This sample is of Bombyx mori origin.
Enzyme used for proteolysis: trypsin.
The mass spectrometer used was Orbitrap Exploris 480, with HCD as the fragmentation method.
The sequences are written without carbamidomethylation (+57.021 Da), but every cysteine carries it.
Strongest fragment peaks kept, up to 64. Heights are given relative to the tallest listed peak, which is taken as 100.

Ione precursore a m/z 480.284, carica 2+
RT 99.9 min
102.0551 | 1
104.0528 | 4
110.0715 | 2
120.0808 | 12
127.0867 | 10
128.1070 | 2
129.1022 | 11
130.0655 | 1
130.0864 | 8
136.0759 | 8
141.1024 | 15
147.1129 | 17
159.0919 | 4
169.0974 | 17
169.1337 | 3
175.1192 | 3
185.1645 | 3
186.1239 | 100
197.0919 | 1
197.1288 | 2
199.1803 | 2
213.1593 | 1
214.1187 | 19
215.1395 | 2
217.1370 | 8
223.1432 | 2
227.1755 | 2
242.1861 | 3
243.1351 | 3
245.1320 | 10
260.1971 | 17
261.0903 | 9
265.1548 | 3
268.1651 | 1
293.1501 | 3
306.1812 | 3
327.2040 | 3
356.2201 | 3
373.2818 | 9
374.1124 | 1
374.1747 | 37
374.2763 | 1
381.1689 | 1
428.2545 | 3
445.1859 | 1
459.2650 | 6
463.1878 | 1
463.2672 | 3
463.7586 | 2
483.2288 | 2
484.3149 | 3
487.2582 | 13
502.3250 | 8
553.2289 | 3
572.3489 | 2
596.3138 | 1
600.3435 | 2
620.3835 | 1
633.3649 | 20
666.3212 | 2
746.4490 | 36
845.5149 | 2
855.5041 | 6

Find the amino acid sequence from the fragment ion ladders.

Precursor neutral mass is 958.553 Da (m/z 480.284, charge state 2+).

In the y series, reading runs from the C-terminus and begins at water plus a proton (19.018):
y1 147.1129: +128.0951 = K
y2 260.1971: +113.0842 = L/I
y3 373.2818: +113.0847 = L/I
y4 502.3250: +129.0432 = E
y5 633.3649: +131.0399 = M
y6 746.4490: +113.0841 = L/I
y7 845.5149: +99.0659 = V
The whole peptide (MH+) lies 114.05 above the last y ion, matching N

b series, reading in from the N-terminus, initial value a proton (1.007):
b2 214.1187: +213.1114 = a gap consistent with G + R, or N + V
b3 327.2040: +113.0853 = L/I

Answer: the peptide is NVLMEILK, with calculated mass 958.552 Da. Note that the steps do not separate L from I.

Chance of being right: 99%
What each peak is:
immonium E 102.06
immonium M 104.05
y1-H2O 129.10
y1-NH3 130.09
y1 147.11
int. VL-CO 185.16
a2 186.12
b2-NH3 197.09
int. IL-CO 199.18
int. VL 213.16
b2 214.12
int. EI-CO 215.14
int. LM-CO 217.14
int. IL 227.18
y2-H2O 242.19
int. EI 243.14
int. LM 245.13
y2 260.20
int. ME 261.09
b3 327.20
int. EIL 356.22
y3 373.28
int. LME 374.17
y4-H2O 484.31
int. LMEI 487.26
y4 502.33
y5 633.36
y6 746.45
y7 845.51